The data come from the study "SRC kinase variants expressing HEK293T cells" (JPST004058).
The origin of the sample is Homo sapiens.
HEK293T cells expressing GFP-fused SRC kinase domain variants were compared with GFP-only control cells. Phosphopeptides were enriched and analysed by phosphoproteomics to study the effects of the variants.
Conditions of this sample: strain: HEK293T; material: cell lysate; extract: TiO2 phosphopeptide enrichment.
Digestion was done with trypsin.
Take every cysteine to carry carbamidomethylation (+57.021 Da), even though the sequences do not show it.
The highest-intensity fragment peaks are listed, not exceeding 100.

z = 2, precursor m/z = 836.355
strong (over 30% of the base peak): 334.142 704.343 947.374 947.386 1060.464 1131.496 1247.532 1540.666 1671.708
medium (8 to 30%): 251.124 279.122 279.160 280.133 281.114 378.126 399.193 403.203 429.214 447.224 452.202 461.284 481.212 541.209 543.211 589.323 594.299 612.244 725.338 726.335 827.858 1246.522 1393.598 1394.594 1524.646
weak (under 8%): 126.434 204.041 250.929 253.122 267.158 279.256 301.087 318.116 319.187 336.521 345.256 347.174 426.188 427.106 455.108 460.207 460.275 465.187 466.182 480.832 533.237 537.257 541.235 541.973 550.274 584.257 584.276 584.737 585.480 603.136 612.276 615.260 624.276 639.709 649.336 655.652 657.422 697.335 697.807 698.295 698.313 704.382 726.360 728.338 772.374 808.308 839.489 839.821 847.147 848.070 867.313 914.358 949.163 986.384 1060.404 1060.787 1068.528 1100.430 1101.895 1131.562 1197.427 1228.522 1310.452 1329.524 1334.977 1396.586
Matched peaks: a2 (251.124), int FDA (334.142), y3 (345.256), b3 (426.188), int FDAL (447.224), y4 (460.275), y7-H2O++ (465.187), int FFDA (481.212), b4 (541.209), a5 (584.257), y5 (589.323), int Y(+79.97)DED (603.136), b5 (612.244), y10-NH3++ (615.260), a6 (697.335), y6 (704.343), b6 (725.338), y7 (947.374), y8 (1060.464), y9 (1131.496), y10-H2O (1228.522), y10 (1246.522), y10 M+1 (1247.532), y11 (1393.598), y11 M+1 (1394.594), y12 (1540.666), precursor (1671.708)
Top candidate: MFFDALY(+79.97)DEDVVK, probability 99%
Modified residues: phosphorylation on Y7; Formula: C74H107N14O26PS; Calculated mass: 1670.6939 Da; Intensity explained: 60%; Taxon: Homo sapiens; Order not fixed by the main ion series: V11-K13